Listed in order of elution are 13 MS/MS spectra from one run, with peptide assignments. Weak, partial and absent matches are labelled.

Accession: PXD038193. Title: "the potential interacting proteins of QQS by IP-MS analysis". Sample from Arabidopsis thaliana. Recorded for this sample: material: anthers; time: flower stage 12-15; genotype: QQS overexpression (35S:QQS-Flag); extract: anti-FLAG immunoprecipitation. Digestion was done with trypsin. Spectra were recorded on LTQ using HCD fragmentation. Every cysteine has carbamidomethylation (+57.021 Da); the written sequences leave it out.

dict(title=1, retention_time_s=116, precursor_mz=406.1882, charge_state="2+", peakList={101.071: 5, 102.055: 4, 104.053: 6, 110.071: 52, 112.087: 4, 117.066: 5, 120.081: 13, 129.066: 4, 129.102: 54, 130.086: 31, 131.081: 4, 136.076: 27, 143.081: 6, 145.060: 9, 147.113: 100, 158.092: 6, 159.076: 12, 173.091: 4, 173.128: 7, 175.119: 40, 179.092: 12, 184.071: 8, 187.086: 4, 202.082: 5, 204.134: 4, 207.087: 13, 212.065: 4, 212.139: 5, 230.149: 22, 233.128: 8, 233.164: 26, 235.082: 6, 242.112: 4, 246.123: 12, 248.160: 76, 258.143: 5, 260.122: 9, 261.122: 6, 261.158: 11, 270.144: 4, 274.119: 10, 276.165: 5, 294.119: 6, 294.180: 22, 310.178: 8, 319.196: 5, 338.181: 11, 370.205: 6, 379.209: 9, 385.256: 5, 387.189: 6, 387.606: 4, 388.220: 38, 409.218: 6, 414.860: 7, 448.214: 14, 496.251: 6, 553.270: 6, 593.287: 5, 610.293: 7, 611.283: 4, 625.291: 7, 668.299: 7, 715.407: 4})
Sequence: no peptide assigned

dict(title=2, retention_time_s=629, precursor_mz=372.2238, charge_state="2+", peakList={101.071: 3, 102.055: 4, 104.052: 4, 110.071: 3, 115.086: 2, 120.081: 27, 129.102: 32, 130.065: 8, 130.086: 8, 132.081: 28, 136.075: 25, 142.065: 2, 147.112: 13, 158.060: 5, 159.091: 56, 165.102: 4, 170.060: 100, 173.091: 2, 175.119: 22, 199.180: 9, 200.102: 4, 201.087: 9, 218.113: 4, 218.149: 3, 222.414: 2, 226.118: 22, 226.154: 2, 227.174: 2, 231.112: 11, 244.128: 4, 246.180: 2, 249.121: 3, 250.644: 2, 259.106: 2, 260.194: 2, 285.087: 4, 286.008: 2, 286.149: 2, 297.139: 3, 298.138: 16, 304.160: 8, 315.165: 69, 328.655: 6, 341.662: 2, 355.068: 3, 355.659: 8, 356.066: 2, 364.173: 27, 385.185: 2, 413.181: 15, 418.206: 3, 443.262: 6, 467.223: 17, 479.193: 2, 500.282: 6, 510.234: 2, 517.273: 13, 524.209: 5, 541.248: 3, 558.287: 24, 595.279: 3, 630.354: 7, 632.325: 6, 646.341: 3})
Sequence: LLVGEGR, 40%; or LLPASSR, 10%; or other, 50%
The evidence is split between these peptides.
Explained peaks for the first candidate:
102.055: imm E
175.119: y1
199.180: a2
227.174: b2
418.206: y4
517.273: y5
630.354: y6

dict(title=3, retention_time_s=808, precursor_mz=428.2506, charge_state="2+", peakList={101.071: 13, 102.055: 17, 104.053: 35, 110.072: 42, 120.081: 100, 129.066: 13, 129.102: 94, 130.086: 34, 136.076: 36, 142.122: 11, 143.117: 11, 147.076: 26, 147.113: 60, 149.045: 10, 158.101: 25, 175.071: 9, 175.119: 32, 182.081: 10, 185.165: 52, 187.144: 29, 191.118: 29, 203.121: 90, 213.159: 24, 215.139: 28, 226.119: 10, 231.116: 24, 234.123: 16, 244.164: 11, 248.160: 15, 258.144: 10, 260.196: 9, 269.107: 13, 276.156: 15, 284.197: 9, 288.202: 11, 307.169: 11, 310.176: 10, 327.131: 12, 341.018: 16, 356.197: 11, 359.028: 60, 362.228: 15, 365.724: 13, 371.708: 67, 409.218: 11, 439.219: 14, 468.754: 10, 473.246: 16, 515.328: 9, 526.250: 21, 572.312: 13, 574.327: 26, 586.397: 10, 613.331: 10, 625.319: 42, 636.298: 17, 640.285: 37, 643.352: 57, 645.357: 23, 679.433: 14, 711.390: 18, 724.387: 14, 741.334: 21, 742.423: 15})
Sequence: LPADQLAK, 80%; or other, 20%
Explained peaks:
101.071: imm Q
129.102: y1-H2O
130.086: y1-NH3
147.113: y1
371.708: y7 2+
645.357: y6
Likely also present: MVVSYEK (2+), giving b2 231.116, y2 276.156, y3 439.219, y4 526.250, y5 625.319, y6 724.387

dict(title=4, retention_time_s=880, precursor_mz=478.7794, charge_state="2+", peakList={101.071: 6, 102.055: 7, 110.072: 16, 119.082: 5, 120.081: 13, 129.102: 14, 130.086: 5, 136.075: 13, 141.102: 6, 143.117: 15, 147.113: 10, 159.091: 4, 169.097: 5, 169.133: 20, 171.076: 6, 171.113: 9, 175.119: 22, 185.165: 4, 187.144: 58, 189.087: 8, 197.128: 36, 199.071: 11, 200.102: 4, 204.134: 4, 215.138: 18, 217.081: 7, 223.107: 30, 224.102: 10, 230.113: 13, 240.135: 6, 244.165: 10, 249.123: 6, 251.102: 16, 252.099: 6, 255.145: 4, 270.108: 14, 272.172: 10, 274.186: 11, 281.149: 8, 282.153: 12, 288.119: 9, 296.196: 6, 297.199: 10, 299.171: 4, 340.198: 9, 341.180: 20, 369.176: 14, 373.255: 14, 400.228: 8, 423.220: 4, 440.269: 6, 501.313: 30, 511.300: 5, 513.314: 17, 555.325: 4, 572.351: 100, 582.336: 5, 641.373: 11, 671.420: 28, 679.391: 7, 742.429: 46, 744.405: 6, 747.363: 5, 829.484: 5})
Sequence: TLTVAAGPAR, 40%; or TLIGDGKPR, 15%; or other, 45%
The evidence is split between these peptides.
Explained peaks for the first candidate:
175.119: y1
187.144: a2
197.128: b2-H2O
200.102: int(AAG)
215.138: b2
299.171: int(VAAG)
400.228: y4
641.373: y7
742.429: y8

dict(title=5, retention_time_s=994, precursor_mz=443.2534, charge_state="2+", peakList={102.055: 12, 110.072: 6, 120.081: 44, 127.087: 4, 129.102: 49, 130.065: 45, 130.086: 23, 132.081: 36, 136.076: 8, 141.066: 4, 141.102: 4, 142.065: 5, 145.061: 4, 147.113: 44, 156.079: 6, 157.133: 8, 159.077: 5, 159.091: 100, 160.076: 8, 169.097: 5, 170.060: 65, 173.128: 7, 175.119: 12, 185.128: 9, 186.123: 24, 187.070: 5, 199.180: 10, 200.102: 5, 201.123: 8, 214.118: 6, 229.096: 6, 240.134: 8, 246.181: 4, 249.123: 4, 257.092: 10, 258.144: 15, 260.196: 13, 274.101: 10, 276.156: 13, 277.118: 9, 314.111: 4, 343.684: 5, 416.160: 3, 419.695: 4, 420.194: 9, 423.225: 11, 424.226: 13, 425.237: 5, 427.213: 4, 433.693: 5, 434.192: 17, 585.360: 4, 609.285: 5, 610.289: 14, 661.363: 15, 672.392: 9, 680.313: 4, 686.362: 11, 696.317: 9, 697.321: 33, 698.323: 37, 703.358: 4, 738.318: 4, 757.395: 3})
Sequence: not identified

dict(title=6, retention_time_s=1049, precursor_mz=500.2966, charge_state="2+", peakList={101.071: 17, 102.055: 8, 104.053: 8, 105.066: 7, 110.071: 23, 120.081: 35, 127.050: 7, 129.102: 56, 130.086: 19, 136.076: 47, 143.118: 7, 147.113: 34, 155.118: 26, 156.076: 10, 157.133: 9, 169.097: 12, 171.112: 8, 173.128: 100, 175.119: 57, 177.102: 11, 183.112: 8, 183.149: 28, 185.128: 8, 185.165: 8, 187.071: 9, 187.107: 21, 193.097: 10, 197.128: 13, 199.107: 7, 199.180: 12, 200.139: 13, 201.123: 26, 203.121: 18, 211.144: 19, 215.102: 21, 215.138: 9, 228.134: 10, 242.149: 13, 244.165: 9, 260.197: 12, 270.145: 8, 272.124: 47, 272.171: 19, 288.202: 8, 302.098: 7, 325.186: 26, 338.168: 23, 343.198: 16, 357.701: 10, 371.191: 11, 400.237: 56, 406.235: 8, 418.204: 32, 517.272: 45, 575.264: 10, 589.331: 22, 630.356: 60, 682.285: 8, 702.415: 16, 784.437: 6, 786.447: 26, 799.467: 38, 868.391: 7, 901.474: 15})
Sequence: TVPLNQSLK, 90%
Explained peaks:
101.071: imm Q
129.102: y1-H2O
130.086: y1-NH3
147.113: y1
173.128: a2
183.112: b2-H2O
201.123: b2
260.197: y2
325.186: int(PLN)
343.198: y6-NH3 2+
400.237: y7 2+
589.331: y5
702.415: y6
799.467: y7
Likely also present: VDGVIVGADR (2+), giving y1 175.119, b2 215.102, b3 272.124, b4 371.191, y4 418.204, y5 517.272, y6 630.356, y8 786.447, y9 901.474

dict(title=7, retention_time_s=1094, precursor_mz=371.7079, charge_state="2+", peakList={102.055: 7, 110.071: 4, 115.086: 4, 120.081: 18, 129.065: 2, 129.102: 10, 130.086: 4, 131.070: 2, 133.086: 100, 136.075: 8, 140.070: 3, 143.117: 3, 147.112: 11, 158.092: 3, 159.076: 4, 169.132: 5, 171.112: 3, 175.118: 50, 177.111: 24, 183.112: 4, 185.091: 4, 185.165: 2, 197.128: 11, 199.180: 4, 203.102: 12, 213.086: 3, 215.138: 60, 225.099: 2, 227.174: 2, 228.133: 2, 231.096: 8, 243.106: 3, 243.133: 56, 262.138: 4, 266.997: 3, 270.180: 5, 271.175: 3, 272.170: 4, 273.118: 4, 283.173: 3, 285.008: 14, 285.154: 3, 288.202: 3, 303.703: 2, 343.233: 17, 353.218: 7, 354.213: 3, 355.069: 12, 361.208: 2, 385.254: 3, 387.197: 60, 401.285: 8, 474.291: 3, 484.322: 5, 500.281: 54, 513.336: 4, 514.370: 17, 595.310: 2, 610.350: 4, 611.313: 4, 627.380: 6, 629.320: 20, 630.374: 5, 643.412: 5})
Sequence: unassigned

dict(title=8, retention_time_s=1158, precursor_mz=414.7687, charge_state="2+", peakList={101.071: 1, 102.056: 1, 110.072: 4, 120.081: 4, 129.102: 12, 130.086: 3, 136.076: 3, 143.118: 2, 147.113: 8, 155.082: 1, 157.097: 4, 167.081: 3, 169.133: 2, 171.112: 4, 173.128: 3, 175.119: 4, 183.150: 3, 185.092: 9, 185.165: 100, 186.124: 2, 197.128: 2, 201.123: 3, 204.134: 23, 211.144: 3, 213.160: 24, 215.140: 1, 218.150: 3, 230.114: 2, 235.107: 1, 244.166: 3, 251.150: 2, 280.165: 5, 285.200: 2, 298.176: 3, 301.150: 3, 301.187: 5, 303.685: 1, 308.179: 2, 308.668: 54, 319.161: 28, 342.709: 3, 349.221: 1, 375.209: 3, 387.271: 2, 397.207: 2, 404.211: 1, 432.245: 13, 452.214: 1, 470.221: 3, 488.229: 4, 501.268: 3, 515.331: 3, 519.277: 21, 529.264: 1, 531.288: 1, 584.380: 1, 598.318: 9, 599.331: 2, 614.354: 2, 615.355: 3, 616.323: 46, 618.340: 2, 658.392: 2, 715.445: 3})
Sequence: LVTQVLR, 50%; or other, 50%
Explained peaks:
101.071: imm Q
175.119: y1
185.165: a2
213.160: b2
349.221: y6-H2O 2+
387.271: y3
515.331: y4
715.445: y6

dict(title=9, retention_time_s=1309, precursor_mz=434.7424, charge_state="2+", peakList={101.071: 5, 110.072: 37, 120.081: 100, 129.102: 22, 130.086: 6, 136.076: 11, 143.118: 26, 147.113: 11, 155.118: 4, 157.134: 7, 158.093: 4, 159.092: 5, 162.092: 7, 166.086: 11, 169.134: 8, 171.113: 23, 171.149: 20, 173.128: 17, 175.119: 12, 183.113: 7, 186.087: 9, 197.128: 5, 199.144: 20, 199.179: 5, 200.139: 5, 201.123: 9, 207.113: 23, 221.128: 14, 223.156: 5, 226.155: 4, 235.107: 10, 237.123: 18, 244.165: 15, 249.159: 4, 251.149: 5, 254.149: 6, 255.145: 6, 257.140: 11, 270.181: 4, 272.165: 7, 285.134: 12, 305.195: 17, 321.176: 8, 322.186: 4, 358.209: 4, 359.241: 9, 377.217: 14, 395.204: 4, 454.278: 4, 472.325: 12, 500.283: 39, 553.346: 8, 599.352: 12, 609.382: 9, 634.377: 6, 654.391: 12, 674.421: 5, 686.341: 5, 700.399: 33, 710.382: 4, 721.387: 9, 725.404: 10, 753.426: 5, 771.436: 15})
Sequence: no reliable match

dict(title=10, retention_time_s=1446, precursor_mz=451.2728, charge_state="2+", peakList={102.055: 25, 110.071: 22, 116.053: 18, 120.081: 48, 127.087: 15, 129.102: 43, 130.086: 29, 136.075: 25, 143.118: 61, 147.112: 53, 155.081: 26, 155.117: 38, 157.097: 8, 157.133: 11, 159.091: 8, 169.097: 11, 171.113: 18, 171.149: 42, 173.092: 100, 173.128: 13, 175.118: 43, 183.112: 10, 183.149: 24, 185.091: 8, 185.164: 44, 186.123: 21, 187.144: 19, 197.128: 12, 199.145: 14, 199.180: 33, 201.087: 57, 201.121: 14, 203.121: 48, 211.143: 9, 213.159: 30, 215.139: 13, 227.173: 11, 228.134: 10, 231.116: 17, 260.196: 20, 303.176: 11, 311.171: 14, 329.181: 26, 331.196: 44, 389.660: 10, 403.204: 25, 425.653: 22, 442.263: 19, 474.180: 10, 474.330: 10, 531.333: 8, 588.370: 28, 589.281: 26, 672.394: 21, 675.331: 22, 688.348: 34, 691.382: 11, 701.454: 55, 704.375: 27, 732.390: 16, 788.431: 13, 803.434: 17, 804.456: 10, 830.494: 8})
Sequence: AEINTLIK, 95%
Explained peaks:
102.055: imm E
129.102: y1-H2O
130.086: y1-NH3
147.112: y1
173.092: a2
201.087: b2
260.196: y2
311.171: int(INT-H2O)
329.181: int(INT)
442.263: p-H2O 2+
474.330: y4
588.370: y5
701.454: y6
830.494: y7

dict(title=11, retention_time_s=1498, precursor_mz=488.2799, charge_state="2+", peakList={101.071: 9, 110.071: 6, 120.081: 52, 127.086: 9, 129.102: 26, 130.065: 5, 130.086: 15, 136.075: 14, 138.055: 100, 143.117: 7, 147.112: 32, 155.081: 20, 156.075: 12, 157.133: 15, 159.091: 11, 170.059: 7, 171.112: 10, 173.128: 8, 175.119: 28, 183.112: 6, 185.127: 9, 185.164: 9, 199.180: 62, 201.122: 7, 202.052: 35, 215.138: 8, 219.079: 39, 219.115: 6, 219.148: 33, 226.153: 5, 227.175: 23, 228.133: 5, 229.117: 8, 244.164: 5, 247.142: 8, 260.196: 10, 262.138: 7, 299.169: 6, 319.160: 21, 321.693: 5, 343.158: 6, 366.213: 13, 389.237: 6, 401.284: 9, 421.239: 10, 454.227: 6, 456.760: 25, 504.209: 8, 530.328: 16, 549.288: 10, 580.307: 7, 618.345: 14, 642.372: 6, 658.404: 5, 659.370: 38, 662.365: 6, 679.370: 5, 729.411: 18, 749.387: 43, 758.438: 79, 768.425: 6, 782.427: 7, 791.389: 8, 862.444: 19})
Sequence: no peptide assigned

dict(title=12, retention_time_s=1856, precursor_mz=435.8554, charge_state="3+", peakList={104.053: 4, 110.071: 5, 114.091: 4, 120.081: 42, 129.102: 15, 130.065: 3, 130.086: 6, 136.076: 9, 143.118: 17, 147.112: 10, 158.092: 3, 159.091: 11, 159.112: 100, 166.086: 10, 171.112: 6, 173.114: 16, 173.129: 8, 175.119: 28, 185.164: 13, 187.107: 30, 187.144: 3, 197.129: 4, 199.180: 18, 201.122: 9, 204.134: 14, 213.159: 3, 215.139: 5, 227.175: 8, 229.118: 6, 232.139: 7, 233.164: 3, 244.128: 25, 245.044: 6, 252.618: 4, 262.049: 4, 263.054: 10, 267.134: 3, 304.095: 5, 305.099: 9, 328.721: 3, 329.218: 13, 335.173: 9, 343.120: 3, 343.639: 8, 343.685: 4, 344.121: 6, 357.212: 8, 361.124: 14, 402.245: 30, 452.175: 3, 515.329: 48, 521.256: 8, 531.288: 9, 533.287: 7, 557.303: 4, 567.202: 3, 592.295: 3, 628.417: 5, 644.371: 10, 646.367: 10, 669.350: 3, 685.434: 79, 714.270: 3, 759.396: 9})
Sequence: DPHGCFAWMGK, 95%
Explained peaks:
104.053: imm M
110.071: imm H
120.081: imm F
129.102: y1-H2O
130.086: y1-NH3
147.112: y1
159.091: imm W
187.107: y2-NH3
204.134: y2
252.618: y4-NH3 2+
335.173: y3
521.256: y4
567.202: b5
592.295: y5
714.270: b6

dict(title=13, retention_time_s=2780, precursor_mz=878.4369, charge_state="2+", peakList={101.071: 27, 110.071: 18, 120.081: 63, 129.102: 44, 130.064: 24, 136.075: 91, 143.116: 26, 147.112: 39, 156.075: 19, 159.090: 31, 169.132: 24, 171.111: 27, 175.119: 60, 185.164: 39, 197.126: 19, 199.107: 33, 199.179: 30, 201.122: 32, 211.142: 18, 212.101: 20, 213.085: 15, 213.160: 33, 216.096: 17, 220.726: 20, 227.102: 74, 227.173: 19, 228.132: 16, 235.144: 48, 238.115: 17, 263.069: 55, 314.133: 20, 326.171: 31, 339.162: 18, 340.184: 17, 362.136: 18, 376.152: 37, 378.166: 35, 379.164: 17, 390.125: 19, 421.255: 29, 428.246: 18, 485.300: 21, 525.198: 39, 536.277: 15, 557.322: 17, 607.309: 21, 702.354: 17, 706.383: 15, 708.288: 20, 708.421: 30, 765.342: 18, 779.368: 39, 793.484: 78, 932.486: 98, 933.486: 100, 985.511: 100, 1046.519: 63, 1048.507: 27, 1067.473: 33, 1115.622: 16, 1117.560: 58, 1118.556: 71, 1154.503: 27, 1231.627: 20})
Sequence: unassigned